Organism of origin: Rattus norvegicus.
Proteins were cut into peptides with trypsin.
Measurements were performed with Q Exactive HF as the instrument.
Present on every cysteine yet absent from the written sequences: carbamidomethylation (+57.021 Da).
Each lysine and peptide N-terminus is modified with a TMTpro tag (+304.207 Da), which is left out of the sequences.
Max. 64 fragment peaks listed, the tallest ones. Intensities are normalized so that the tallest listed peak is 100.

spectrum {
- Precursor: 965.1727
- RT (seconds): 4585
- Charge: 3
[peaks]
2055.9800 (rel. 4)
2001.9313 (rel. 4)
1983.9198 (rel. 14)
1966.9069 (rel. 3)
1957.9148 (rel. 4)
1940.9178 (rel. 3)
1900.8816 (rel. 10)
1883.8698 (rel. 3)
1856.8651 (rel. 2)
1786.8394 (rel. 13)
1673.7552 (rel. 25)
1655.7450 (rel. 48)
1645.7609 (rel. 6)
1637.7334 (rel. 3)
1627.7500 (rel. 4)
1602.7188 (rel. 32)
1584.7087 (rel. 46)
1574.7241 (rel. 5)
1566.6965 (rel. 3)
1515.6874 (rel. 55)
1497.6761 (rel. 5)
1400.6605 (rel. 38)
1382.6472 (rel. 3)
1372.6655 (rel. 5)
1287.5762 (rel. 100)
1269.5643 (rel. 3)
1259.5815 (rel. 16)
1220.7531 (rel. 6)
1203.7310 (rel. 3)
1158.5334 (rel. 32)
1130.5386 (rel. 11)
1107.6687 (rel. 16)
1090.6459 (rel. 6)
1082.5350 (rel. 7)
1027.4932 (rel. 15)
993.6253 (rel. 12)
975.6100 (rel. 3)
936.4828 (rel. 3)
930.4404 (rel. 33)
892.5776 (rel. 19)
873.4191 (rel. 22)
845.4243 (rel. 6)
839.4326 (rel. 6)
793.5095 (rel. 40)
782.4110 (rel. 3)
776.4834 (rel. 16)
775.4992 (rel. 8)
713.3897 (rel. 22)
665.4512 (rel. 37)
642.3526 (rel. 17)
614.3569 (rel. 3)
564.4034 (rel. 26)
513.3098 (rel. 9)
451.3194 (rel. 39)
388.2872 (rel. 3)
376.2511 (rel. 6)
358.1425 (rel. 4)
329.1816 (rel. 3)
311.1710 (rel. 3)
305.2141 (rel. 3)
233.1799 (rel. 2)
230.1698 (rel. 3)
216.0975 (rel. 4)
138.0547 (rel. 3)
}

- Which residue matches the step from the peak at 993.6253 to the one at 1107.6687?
  Between the peaks lies a gap of 114.0434, matching asparagine (N), for which the residue mass is 114.0429.

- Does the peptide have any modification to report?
  No.

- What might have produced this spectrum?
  {"AHEACGPMEIDSALNTVQTLK": 0.99}

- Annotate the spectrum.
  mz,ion
216.10,int(NT)
305.21,tag ion
311.17,int(LNT-H2O)
329.18,int(LNT)
358.14,int(PME)
376.25,b1
451.32,y1
513.31,b2
564.40,y2
614.36,a3
642.35,b3
665.45,y3
713.39,b4
775.50,y4-H2O
776.48,y4-NH3
793.51,y4
845.42,a5
873.42,b5
892.58,y5
930.44,b6
975.61,y6-H2O
993.63,y6
1027.49,b7
1090.65,y7-NH3
1107.67,y7
1130.54,a8
1158.53,b8
1203.73,y8-NH3
1220.75,y8
1259.58,a9
1269.56,b9-H2O
1287.58,b9
1372.67,a10
1382.65,b10-H2O
1400.66,b10
1497.68,b11-H2O
1515.69,b11
1574.72,a12
1584.71,b12-H2O
1602.72,b12
1645.76,a13
1655.75,b13-H2O
1673.76,b13
1786.84,b14
1883.87,b15-NH3
1900.88,b15
1983.92,b16-H2O
2001.93,b16

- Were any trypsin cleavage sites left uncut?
  No missed sites.

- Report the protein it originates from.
  Talin 2 (Tln2, D3ZA84), residues 1045 to 1065.

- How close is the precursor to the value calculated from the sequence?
  m/z calculated: 965.1730. Resulting error: -0.3 ppm.